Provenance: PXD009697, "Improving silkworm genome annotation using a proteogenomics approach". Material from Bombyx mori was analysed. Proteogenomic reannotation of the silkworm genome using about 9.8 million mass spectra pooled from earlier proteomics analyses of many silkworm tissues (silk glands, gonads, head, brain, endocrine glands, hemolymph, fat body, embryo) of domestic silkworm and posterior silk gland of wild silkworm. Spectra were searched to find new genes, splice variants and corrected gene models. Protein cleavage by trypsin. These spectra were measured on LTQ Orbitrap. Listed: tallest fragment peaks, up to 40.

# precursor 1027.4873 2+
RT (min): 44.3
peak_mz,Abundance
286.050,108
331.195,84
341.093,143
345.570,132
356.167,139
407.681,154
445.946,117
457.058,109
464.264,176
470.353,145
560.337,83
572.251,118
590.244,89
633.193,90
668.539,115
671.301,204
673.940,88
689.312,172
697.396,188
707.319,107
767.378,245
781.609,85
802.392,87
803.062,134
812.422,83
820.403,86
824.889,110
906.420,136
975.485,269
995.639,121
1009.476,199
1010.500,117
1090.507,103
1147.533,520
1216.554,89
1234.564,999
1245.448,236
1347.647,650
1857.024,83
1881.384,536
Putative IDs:
1. Q(deam)LYDSVISGDYDHAASIAK | 99%
Mods: deamidation on Q1; Chemical formula: C90H136N22O33; Calculated mass: 2052.9640 Da; Precursor error: -1.9 ppm; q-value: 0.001; Species: Bombyx mori; Stretches of unproven order: Q1-L2, S5-V6, A14-K19
Fragment matches:
ion	m/z
y6	560.34
b5-H2O	590.24
b6-H2O	689.31
y7	697.40
b6	707.32
y15^2	767.38
b7-H2O	802.39
y8	812.42
b7	820.40
y16^2	824.89
y17^2	906.42
y9	975.49
y10	1090.51
y11	1147.53
y12-H2O	1216.55
y12	1234.56
y13	1347.65